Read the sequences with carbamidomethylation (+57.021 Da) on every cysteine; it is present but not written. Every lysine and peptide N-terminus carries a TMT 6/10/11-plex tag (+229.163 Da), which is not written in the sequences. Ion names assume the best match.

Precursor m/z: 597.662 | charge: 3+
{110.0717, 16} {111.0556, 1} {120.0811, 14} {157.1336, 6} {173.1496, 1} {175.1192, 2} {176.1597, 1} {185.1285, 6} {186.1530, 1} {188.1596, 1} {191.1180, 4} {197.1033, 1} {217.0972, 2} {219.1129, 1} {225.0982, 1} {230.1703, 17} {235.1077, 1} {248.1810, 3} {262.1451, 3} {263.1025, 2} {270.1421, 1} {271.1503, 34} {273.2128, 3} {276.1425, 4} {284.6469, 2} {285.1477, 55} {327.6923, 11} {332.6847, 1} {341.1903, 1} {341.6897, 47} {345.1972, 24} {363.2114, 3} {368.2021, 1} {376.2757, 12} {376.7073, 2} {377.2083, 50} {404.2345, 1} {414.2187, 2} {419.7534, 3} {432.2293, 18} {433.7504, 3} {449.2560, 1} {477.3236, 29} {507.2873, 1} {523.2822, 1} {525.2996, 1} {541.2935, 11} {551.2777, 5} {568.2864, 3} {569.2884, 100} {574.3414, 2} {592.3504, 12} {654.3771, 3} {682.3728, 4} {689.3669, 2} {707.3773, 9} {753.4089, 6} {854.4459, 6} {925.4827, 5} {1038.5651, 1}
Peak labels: immonium H = 110.0717, immonium F = 120.0811, internal IA-28 = 157.1336, internal IA = 185.1285, internal AF-28 = 191.1180, internal SH-28 = 197.1033, internal AF = 219.1129, internal SH = 225.0982, intact tag = 230.1703, internal FD-28 = 235.1077, internal FD = 263.1025, b3-18^2 = 276.1425, b3^2 = 285.1477, b4-18^2 = 332.6847, b4^2 = 341.6897, b1 = 345.1972, b5-18^2 = 368.2021, y1 = 376.2757, b5^2 = 377.2083, a2 = 404.2345, b2-18 = 414.2187, b2 = 432.2293, b6^2 = 433.7504, y2 = 477.3236, a3 = 541.2935, b3-18 = 551.2777, b3 = 569.2884, y3-18 = 574.3414, y3 = 592.3504, a4 = 654.3771, b4 = 682.3728, y4-18 = 689.3669, y4 = 707.3773, b5 = 753.4089, y5 = 854.4459, y6 = 925.4827, y7 = 1038.5651
Best hit: N(deam)SHIAIAFDDTK [very strong]
PTMs: deamidation on N1 | Calculated monoisotopic mass: 1789.9616 Da | Share of listed intensity explained: 85% | Backbone bonds with an ion: 11 of 11 | Organism: Mus musculus | Precursor neutral mass: 1789.964 Da | Residues the ladder does not order: none

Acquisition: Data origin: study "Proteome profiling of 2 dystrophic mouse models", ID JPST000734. Sample origin: Mus musculus. Sample conditions: strain: C57BL/6 background; material: tibialis anterior muscle; health: mixed: healthy and Duchenne muscular dystrophy models; time: 80 weeks of age; multiplexed genotypes: wild type, mdx, mdx52 (3 mice each); fraction: IEF fraction 33. Digestion enzyme: trypsin. Instrument = Q Exactive; fragmentation = HCD.